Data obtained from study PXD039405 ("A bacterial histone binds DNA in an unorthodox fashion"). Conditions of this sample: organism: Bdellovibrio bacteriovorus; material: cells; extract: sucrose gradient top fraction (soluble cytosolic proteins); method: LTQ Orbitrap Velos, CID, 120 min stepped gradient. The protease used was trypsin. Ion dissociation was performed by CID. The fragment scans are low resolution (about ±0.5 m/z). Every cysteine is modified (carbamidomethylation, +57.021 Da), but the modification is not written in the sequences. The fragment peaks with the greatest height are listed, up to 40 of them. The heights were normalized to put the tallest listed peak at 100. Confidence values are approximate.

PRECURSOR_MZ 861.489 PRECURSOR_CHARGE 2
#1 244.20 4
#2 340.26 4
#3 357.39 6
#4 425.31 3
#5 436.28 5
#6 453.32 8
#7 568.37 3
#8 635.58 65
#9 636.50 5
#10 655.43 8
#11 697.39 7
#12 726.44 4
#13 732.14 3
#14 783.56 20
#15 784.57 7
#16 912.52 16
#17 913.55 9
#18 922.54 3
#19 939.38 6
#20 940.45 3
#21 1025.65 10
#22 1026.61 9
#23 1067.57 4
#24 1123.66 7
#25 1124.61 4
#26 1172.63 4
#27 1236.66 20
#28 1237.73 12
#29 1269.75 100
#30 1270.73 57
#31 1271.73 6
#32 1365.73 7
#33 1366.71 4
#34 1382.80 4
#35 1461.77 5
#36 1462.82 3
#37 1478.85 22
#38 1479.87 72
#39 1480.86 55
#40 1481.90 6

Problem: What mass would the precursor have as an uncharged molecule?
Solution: The value is 1720.963 Da, the product of (m/z − 1.00728) and 2.

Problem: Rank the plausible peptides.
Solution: NQPLPFLEGAGQIIPK
Chance of being right: 0.99

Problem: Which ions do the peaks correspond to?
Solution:
y2: 244.20
y3: 357.39
a4: 425.31
b4-NH3: 436.28
y12++: 635.58
y6: 655.43
b6: 697.39
y7: 726.44
y8: 783.56
y8 isotope: 784.57
y9: 912.52
y9 isotope: 913.55
b8-NH3: 922.54
b8: 939.38
b8 isotope: 940.45
y10: 1025.65
b10: 1067.57
b11: 1124.61
y11: 1172.63
y12: 1269.75
y12 isotope: 1270.73
b13: 1365.73
b13 isotope: 1366.71
y13: 1382.80
b14: 1478.85
y14: 1479.87
y14 isotope: 1480.86

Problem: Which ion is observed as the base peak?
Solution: Peak m/z 1269.75 -> y12: the last 12 residues (PFLEGAGQIIPK), charge 1+.